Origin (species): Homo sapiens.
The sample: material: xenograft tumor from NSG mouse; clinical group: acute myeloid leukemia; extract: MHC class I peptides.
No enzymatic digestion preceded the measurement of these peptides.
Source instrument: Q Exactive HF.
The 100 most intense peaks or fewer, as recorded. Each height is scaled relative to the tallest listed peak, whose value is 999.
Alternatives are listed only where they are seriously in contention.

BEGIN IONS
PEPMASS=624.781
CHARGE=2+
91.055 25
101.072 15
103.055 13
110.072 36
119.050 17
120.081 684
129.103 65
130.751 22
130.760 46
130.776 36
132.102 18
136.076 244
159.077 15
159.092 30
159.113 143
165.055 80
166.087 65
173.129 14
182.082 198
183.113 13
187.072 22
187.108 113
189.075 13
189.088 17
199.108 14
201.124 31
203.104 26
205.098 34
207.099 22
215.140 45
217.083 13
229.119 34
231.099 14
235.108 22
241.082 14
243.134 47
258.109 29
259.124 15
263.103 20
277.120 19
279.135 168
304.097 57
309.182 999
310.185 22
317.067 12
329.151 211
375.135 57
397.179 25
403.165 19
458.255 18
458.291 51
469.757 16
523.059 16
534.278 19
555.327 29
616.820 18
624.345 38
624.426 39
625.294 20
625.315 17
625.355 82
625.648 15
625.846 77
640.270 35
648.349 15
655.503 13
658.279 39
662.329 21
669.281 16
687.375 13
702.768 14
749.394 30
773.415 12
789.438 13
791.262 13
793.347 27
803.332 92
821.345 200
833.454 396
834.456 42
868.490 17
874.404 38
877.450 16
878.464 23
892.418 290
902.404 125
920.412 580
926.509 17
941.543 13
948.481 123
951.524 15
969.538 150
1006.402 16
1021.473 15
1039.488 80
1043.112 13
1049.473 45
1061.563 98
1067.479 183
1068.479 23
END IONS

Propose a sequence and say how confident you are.
EEQRDYVFY
ID confidence: 99%
Competing matches: nothing close

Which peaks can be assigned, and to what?
101.07 (imm Q), 120.08 (imm F), 136.08 (imm Y), 182.08 (y1), 231.10 (a2), 241.08 (b2-18), 329.15 (y2), 640.27 (b5-18), 658.28 (b5), 793.35 (a6), 803.33 (b6-18), 821.35 (b6), 892.42 (a7), 902.40 (b7-18), 920.41 (b7), 1039.49 (a8), 1049.47 (b8-18), 1067.48 (b8), 1068.48 (b8 M+1)

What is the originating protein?
Mitochondrial fission 1 protein (FIS1, Q9Y3D6), residues 68 to 76.

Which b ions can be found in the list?
b5, b6, b7 and b8.

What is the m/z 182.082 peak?
That's y1 at m/z 182.082, in other words the last residue (Y), charge 1+.